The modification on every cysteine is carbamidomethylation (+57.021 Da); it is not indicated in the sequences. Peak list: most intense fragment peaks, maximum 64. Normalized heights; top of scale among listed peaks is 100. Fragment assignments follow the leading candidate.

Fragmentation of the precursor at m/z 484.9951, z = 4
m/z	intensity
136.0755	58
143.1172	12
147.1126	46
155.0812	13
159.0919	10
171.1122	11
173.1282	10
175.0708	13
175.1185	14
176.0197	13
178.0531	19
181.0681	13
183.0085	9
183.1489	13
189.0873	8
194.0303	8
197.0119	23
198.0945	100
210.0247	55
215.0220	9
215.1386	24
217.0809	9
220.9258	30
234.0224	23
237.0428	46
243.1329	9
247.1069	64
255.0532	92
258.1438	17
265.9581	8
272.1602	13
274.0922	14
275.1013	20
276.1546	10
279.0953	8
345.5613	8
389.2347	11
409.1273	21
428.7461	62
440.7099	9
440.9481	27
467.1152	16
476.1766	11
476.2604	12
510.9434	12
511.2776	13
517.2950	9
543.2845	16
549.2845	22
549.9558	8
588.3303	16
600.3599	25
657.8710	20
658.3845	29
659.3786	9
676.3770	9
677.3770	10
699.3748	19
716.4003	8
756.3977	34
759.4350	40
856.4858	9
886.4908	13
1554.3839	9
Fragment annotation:
147.1126,y1
276.1546,y2
389.2347,y3
517.2950,y4
588.3303,y5
716.4003,y6
886.4908,y8
600.3599,y11++
657.8710,y12++
510.9434,y14+++
549.2845,y15+++
258.1438,y2-H2O
699.3748,y6-NH3
275.1013,b2-NH3
476.1766,b4-H2O
136.0755,immonium Y
511.2776,y14+++ isotope
Candidate sequences: {"QYDSEDGKKGIQAQLEK": "99%"}
Calculated monoisotopic mass: 1935.9538 Da
Precursor error: -1.3 ppm
Bond coverage: 11 of 16
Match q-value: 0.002
Neutral mass: 1935.951 Da
Residues the ladder does not order: Q1-Y2, S4-E5, G7-K9, G10-I11

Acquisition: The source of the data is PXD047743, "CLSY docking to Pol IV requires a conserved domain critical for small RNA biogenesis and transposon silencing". The sample originates from Arabidopsis thaliana. Proteins were cut into peptides with trypsin. The instrument was Q Exactive.